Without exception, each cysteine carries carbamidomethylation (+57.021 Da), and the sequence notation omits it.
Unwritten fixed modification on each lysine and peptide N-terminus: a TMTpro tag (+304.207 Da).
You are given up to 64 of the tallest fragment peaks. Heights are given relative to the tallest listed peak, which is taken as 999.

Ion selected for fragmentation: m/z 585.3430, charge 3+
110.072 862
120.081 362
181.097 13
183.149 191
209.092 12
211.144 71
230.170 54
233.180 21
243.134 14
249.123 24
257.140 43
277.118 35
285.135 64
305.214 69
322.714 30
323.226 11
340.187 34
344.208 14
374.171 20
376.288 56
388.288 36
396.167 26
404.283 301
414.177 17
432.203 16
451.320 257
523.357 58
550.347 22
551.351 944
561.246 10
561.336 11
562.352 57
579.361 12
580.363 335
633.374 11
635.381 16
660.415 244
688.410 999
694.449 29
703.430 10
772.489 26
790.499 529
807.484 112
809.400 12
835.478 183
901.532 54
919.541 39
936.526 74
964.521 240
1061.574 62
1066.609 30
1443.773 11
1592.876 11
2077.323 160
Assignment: VFHFEPLEK (99%)
Monoisotopic mass: 1753.0060 Da
Precursor error: +0.7 ppm
Share of listed intensity explained: 93%
Bonds covered: 8 of 8
Source protein: Ubiquitin-like modifier-activating enzyme 6 (UBA6, A0A9F2KUC4)
Location: 265-273
Taxon: Python bivittatus
Residues the ladder does not order: none
Fragment ions:
451.320  y1
580.363  y2
790.499  y4
919.541  y5
1066.609  y6
404.283  b1
551.351  b2
688.410  b3
835.478  b4
964.521  b5
1061.574  b6
562.352  y2-18
772.489  y4-18
901.532  y5-18
376.288  a1
523.357  a2
660.415  a3
807.484  a4
936.526  a5
183.149  internal PL-28
211.144  internal PL
243.134  internal LE
249.123  internal FE-28
257.140  internal FH-28
277.118  internal FE
285.135  internal FH
340.187  internal EPL
374.171  internal FEP
396.167  internal HFE-18
414.177  internal HFE
432.203  internal FHF
561.246  internal FHFE
110.072  Imm-H
120.081  Imm-F
305.214  intact tag

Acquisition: Material from Python bivittatus was analysed. The protease here was trypsin. The mass spectrometer used for acquisition was Q Exactive HF-X. Where isotope peaks gave a fragment's charge, it was converted to its singly charged m/z.